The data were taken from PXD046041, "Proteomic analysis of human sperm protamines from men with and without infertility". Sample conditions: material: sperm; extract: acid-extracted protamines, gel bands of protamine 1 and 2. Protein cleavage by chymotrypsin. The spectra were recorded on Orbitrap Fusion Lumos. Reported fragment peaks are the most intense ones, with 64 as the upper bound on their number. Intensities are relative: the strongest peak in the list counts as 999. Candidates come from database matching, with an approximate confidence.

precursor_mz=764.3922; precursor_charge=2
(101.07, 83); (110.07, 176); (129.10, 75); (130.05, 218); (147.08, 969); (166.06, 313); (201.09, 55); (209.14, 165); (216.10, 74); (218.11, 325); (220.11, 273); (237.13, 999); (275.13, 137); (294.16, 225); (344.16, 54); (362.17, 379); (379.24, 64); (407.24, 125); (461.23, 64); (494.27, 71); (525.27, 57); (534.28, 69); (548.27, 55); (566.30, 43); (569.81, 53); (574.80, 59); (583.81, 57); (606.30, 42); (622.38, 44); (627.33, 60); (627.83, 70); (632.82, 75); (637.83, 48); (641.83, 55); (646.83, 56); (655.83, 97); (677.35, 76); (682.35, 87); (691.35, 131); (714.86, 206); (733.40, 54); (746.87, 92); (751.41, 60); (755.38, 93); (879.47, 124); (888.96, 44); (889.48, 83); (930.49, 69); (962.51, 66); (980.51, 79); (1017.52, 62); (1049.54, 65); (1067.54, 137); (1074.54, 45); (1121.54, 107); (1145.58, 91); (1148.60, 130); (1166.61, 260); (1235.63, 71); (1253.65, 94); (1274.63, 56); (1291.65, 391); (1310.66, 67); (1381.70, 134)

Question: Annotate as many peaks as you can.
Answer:
  147.08 y1 +Q
  218.11 y2 +A
  275.13 y3 +G
  362.17 y4 +S
  461.23 y5 +V
  548.27 y6 +S
  1121.54 y11
  1291.65 y13 +GL
  714.86 y14 2+ +H
  237.13 b2 +VH
  294.16 b3 +G
  407.24 b4 +L
  494.27 b5 +S
  751.41 b7 +KE
  879.47 b8 +Q
  980.51 b9 +T
  1067.54 b10 +S
  534.28 b10 2+
  1166.61 b11 +V
  583.81 b11 2+
  1253.65 b12 +S
  627.33 b12 2+
  1310.66 b13 +G
  655.83 b13 2+
  1381.70 b14 +A
  691.35 b14 2+
  130.05 y1-NH3
  201.09 y2-NH3
  344.16 y4-H2O
  1274.63 y13-NH3
  733.40 b7-H2O
  962.51 b9-H2O
  1049.54 b10-H2O
  525.27 b10-H2O 2+
  1148.60 b11-H2O
  574.80 b11-H2O 2+
  1235.63 b12-H2O
  646.83 b13-H2O 2+
  682.35 b14-H2O 2+
  209.14 a2
  379.24 a4
  755.38 p-H2O 2+
  216.10 int. SGA
  101.07 imm(Q)
  110.07 imm(H)

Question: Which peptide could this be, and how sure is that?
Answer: {"VHGLSKEQTSVSGAQ": "confident"}